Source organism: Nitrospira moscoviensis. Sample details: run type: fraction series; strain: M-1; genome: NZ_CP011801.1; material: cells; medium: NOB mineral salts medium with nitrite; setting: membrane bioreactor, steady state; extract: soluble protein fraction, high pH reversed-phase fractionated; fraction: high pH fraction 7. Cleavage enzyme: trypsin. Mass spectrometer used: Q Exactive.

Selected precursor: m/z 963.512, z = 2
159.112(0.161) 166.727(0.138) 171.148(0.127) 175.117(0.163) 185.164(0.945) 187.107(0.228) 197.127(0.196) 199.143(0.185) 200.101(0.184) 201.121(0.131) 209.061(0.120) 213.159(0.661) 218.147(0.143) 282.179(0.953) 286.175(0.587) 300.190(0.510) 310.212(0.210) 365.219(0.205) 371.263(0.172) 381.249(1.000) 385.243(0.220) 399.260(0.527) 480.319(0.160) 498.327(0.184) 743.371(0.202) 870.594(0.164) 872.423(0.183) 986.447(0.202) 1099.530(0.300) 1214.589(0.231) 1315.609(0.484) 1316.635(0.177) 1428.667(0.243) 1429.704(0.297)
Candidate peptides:
1. VISVVITDLNENTYFAK (prob. 99%)
PTMs: none | Formula: C88H140N20O28 | Bond coverage: 12 of 16 | Organism: Nitrospira moscoviensis | Observed mass: 1925.009 Da | Order not fixed by the main ion series: V1-I2, N12-Y14, A16-K17
What each peak is:
ion	m/z
y2	218.147
y3	365.219
y6	743.371
y7	872.423
y8	986.447
y9	1099.530
y10	1214.589
y11	1315.609
b2	213.159
b3	300.190
b4	399.260
b5	498.327
y2-NH3	201.121
b3-H2O	282.179
b4-H2O	381.249
b5-H2O	480.319
a2	185.164
a4	371.263
internal-SV-CO	159.112
internal-VV-CO	171.148
internal-SV	187.107
internal-VV	199.143
internal-SVV	286.175